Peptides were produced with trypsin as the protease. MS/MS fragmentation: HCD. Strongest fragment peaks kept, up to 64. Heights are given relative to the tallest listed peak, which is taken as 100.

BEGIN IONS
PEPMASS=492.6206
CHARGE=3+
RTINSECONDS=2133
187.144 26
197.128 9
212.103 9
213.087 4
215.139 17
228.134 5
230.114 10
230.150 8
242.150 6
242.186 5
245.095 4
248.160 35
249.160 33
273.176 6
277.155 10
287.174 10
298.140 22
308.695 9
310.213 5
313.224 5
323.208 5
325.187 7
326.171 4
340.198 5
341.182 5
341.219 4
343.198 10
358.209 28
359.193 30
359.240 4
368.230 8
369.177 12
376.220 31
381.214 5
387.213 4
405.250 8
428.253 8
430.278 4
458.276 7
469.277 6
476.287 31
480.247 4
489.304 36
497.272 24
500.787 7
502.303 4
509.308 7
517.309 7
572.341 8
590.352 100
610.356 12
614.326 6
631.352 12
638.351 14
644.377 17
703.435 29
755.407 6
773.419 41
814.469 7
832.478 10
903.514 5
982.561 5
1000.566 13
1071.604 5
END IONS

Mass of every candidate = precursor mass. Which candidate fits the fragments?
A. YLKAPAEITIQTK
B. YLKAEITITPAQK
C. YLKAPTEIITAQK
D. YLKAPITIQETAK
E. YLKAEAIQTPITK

Answer: A
Matched fragment ions of the b and y series: 17 for A, 7 for B, 8 for C, 8 for D and 7 for E.

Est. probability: 0.99
Ions assigned:
  187.144 internal IT-CO
  197.128 internal IT-H2O
  212.103 internal QT-H2O
  215.139 internal IT
  230.114 internal QT
  230.150 y2-H2O
  242.150 internal IQ
  242.186 internal LK
  248.160 y2
  249.160 a2
  277.155 b2
  287.174 b5++
  298.140 internal PAE
  313.224 internal LKA
  325.187 internal TIQ-H2O
  343.198 internal TIQ
  358.209 y3-H2O
  359.193 y3-NH3
  368.230 internal KAPA
  369.177 internal APAE
  376.220 y3
  387.213 b7++
  405.250 b3
  458.276 b4-H2O
  476.287 b4
  489.304 y4
  500.787 y9++
  572.341 y5-H2O
  590.352 y5
  644.377 b6
  703.435 y6
  755.407 b7-H2O
  773.419 b7
  814.469 y7-H2O
  832.478 y7
  903.514 y8
  982.561 y9-H2O
  1000.566 y9
  1071.604 y10